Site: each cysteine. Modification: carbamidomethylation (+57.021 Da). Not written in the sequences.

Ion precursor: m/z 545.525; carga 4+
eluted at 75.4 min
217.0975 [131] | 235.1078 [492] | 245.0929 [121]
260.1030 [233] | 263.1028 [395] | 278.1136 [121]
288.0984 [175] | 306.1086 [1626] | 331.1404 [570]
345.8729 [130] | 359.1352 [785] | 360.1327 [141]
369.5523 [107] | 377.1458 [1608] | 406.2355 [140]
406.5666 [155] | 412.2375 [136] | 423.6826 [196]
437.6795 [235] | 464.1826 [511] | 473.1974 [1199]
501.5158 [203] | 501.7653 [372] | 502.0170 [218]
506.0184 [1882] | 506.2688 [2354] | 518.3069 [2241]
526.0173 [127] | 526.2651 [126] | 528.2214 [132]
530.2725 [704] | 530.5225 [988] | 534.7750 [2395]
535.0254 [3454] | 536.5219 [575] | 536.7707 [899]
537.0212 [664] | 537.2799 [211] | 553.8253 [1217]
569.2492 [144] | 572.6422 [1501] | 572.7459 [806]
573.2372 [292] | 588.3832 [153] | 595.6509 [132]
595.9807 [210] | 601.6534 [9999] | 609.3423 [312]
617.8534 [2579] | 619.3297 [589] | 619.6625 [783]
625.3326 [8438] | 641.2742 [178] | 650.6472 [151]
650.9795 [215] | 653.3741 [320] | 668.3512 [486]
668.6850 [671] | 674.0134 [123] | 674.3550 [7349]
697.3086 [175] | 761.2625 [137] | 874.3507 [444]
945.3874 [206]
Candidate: [Carbamyl]-DFASCHLAQAPNHVVVSRK
Match confidence: 70%
Close rivals: nothing close
Measured neutral mass: 2178.071 Da
Peak identities:
m/z 601.65: y16^3
m/z 625.33: y17^3
m/z 674.36: y18^3
m/z 617.85: y11^2
m/z 506.27: y18^4 isotope
m/z 518.31: y9^2
m/z 506.02: y18^4
m/z 306.11: b2
m/z 377.15: b3
m/z 572.64: y15^3
m/z 553.83: y10^2
m/z 473.20: b8^2
m/z 572.75: b10^2
m/z 359.14: b3-18
m/z 464.18: b4
m/z 874.35: b7
m/z 653.37: y12^2
m/z 609.34: y11-17^2
m/z 437.68: b7^2
m/z 945.39: b8
m/z 288.10: b2-18
m/z 588.38: y5
m/z 761.26: b6
m/z 412.24: y11^3
m/z 528.22: b9-18^2
m/z 345.87: y9^3
m/z 278.11: a2
m/z 369.55: y10^3

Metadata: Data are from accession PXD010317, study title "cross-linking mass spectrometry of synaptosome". Sample species: Mus musculus. Conditions of this sample: run type: fraction series; strain: C57BL/6; material: hippocampus; extract: synaptosome fraction; treatment: DSSO cross-linking; fraction: SCX fraction 18. Digest: trypsin. Fragment spectra were generated by CID and measured on LTQ Orbitrap Elite.